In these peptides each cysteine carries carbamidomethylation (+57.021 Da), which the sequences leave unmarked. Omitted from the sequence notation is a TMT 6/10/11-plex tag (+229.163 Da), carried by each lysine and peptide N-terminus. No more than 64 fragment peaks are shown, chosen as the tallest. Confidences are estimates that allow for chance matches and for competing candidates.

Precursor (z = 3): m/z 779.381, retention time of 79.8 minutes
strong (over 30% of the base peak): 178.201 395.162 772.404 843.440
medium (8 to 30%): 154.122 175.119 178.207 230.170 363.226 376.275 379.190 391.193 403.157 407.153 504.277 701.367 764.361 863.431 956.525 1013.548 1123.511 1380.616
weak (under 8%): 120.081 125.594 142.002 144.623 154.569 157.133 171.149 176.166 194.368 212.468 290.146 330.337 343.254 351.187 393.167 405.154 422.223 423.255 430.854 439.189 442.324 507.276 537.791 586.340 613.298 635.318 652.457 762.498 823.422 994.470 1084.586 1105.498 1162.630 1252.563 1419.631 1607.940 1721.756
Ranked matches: {"EQVDAALGAEEMVEMLTDR": 0.99}
Modifications: only the fixed ones
Molecular formula: C94[13C]4H163N24[15N]O36S2
Intensity explained: 43%
Bond coverage: 16 of 18
Protein match: Dynactin subunit 1 (Dctn1, O08788)
Protein positions: 428-446
Residues the ladder does not order: E1-V3
Marked peaks: b(6) (843.44), b(5) (772.40), b(4) (701.37), b(7) (956.53), y(6) (764.36), y(12) (1380.62), tag ion (230.17), y(1) (175.12), y(9) (1123.51), b(8) (1013.55), y(4) (504.28), y(7) (863.43), y(3) (391.19), y(8) (994.47), y(5) (635.32), b(3) (586.34), y(10) (1252.56), b(9) (1084.59), y(9)-H2O (1105.50), y(2) (290.15)

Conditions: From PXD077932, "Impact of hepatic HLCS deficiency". The sample is from Mus musculus. Digestion enzyme: trypsin. Mass spectrometer: Orbitrap Fusion Lumos. Fragmentation method: HCD.